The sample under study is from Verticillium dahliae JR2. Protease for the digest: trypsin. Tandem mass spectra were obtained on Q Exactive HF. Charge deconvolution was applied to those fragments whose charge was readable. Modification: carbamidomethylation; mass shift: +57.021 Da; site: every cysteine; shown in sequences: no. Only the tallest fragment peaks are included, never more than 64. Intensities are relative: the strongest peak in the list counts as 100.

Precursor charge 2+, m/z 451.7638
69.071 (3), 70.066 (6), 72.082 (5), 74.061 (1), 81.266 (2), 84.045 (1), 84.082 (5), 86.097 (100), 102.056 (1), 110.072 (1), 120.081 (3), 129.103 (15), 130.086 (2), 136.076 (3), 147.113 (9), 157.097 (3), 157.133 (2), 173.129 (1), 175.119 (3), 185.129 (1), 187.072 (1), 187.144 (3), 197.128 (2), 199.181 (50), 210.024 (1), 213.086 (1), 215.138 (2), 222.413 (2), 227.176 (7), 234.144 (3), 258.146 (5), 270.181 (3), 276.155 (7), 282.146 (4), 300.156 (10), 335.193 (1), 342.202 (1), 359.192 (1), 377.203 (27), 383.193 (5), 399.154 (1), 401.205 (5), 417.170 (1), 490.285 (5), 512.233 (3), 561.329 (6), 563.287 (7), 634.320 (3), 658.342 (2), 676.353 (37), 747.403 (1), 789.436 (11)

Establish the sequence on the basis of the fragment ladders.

A precursor at m/z 451.7638 with charge 2+ means a neutral mass of 901.513 Da.

From a start of water plus a proton (19.018), the y ions read from the C-terminal end:
y1 147.113: +128.095 = K
y2 276.155: +129.042 = E
y3 377.203: +101.048 = T
y4 490.285: +113.082 = L/I
y5 561.329: +71.044 = A
y6 676.353: +115.024 = D
y7 789.436: +113.083 = L/I
From the final y ion to the whole peptide (MH+): 113.08 = L/I

b series (read from the N-terminus; start 1.007, a proton):
b2 227.176: +226.169 = tentatively L/I + L/I
b3 342.202: +115.026 = D

The matched peptide reads IIDAITEK and has a calculated mass of 901.512 Da. The mass differences alone cannot distinguish L from I.

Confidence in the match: firm, 99%
Marked peaks:
147.113 → y1
276.155 → y2
377.203 → y3
490.285 → y4
561.329 → y5
676.353 → y6
789.436 → y7
227.176 → b2
342.202 → b3
129.103 → y1-H2O
130.086 → y1-NH3
258.146 → y2-H2O
359.192 → y3-H2O
658.342 → y6-H2O
199.181 → a2
157.133 → internal AI-CO
185.129 → internal AI
187.072 → internal DA
187.144 → internal IT-CO
197.128 → internal IT-H2O
215.138 → internal IT
300.156 → internal IDA
401.205 → internal DAIT
74.061 → immonium T
84.045 → immonium E-H2O
84.082 → immonium K-NH3
86.097 → immonium L/I
102.056 → immonium E